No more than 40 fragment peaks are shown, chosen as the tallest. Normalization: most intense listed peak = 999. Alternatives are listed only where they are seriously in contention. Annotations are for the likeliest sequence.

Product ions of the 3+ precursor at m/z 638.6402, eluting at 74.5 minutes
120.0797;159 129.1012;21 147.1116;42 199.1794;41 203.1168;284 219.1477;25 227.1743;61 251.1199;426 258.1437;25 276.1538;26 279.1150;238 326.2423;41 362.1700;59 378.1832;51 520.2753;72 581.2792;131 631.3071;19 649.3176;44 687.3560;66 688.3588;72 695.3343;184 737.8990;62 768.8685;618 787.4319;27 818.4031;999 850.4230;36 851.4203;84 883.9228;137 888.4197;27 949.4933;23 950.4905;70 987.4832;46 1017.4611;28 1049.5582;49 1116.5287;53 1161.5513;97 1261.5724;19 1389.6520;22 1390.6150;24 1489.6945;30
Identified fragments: y1 at 147.1116; y2 at 276.1538; y4 at 520.2753; y5 at 649.3176; y10 at 1161.5513; y10(2+) at 581.2792; y12 at 1389.6520; y12(2+) at 695.3343; y13(2+) at 768.8685; y14(2+) at 818.4031; y15(2+) at 883.9228; b2 at 279.1150; b3 at 378.1832; b7 at 850.4230; y1-18 at 129.1012; y2-18 at 258.1437; y5-18 at 631.3071; a2 at 251.1199; internal VFD at 362.1700; imm(F) at 120.0797
Plausible peptides:
#1 FMVFDIPSRGDEPFEK (confidence 0.99)
Modified residues: none | Formula: C88H128N20O26S | Share of listed intensity explained: 75% | Bonds covered: 10 of 15

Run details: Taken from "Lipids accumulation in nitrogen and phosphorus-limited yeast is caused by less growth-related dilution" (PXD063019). Organisms in this study: Yarrowia lipolytica and Rhodotorula toruloides. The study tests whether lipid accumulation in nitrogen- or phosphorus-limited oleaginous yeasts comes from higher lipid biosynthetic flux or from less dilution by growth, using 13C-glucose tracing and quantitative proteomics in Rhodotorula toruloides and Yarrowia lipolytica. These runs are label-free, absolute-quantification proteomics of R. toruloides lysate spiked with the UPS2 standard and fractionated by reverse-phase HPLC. Conditions of this sample: strain: IFO0880; material: cells; method: label-free data-dependent acquisition, Orbitrap Fusion Lumos. Protease: trypsin. Precursors were fragmented using HCD.